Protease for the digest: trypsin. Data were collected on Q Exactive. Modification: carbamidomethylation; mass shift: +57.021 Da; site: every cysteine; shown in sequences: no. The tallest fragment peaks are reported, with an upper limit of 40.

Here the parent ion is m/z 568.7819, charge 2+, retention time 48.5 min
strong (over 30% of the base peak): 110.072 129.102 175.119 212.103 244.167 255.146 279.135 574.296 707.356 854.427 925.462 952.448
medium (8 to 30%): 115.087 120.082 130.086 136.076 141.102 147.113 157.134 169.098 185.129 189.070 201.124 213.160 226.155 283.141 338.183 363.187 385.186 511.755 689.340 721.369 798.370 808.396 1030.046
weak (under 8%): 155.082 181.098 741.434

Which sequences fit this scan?
* GGPAFGSTVSEK [almost certain]

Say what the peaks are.
707.356 = y7 | 854.427 = y8 | 212.103 = b3 | 129.102 = y1-H2O | 925.462 = y9 | 255.146 = a4 | 511.755 = y10^2 | 363.187 = y3 | 120.082 = Imm-F | 147.113 = y1 | 689.340 = y7-H2O | 130.086 = y1-NH3 | 283.141 = b4

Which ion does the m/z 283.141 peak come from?
At m/z 283.141: b4, corresponding to the first 4 residues (GGPA), charge 1+.

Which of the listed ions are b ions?
b3 and b4.